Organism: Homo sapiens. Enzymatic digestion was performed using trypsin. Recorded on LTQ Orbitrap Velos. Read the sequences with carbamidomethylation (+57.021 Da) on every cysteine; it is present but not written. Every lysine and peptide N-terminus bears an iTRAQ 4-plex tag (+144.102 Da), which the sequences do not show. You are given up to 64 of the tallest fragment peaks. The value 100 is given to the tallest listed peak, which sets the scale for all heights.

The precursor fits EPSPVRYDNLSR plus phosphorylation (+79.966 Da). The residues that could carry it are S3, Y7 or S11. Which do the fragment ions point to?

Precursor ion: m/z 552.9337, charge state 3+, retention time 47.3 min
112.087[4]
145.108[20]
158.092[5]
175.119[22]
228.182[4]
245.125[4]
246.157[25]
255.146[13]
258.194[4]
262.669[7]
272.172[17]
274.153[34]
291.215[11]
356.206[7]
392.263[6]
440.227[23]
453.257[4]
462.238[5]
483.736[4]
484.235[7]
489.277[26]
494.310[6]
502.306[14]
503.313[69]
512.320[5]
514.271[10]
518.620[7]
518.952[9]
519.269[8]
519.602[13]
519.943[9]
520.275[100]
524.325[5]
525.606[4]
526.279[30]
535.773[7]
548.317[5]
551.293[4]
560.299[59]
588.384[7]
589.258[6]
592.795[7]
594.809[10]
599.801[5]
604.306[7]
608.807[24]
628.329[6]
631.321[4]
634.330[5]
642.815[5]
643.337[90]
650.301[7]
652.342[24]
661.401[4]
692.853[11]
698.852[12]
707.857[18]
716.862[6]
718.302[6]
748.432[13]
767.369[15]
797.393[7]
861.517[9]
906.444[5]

The location is S3: EPS(+79.97)PVRYDNLSR. With the modification on S3 there is a fit to y7^2 at 462.238, y9^2 at 560.299 and y6 at 767.369; with it on Y7 there is not. The evidence from y4 at 489.277, y9^2 at 560.299 and y6 at 767.369 fits S3 and not S11.

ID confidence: firm, 99%
Interpreted peaks: 112.087 (immonium R-17) | 145.108 (intact tag) | 158.092 (y1-17) | 175.119 (y1) | 245.125 (y2-17) | 246.157 (a1) | 274.153 (b1) | 440.227 (b3-98) | 462.238 (y7^2) | 489.277 (y4) | 520.275 (parent-98^3) | 535.773 (b8-98^2) | 551.293 (y9-18^2) | 560.299 (y9^2) | 592.795 (b9-98^2) | 594.809 (y10-98^2) | 604.306 (y5) | 631.321 (PVRYD internal) | 643.337 (y11-98^2) | 692.853 (b11-98^2) | 767.369 (y6) | 906.444 (y7-17)